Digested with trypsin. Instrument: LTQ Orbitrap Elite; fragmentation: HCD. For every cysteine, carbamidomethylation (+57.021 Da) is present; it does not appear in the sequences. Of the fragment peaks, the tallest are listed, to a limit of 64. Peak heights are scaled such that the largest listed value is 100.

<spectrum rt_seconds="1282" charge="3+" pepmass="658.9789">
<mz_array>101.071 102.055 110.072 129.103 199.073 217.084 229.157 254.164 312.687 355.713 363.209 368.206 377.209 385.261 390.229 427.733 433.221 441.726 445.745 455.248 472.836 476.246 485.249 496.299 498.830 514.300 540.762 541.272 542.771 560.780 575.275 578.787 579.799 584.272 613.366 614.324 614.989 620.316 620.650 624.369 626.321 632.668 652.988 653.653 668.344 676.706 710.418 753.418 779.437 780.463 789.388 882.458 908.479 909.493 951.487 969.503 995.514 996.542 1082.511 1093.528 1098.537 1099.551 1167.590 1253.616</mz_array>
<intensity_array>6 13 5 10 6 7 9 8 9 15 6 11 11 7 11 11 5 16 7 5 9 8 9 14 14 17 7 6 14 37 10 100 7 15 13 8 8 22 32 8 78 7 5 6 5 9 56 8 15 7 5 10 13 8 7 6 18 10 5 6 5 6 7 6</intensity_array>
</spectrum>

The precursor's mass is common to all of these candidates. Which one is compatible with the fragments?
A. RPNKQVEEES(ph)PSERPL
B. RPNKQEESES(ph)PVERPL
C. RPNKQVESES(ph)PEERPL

B = RPNKQEESES(ph)PVERPL. b and y ions that find a matching peak: 8 for A, 16 for B and 8 for C.

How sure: 98%
Assignments:
mz,ion
101.071,imm Q
102.055,imm E
199.073,ES-H2O internal
217.084,ES internal
229.157,y2+
254.164,b2+
312.687,b5++
355.713,y6++
368.206,b3+
377.209,b6++
385.261,y3+
390.229,y7-H3PO4++
433.221,b7-NH3++
441.726,b7++
476.246,b8-H2O++
485.249,b8++
496.299,b4+
514.300,y4+
540.762,b9-H2O++
584.272,b10-H3PO4++
613.366,y5+
624.369,b5+
626.321,precursor-H3PO4+++
652.988,precursor-H2O+++
710.418,y6+
753.418,b6+
779.437,y7-H3PO4+
882.458,b7+
908.479,y8-H3PO4+
951.487,b8-H2O+
969.503,b8+
995.514,y9-H3PO4+
1098.537,b9+
1253.616,y11-H3PO4+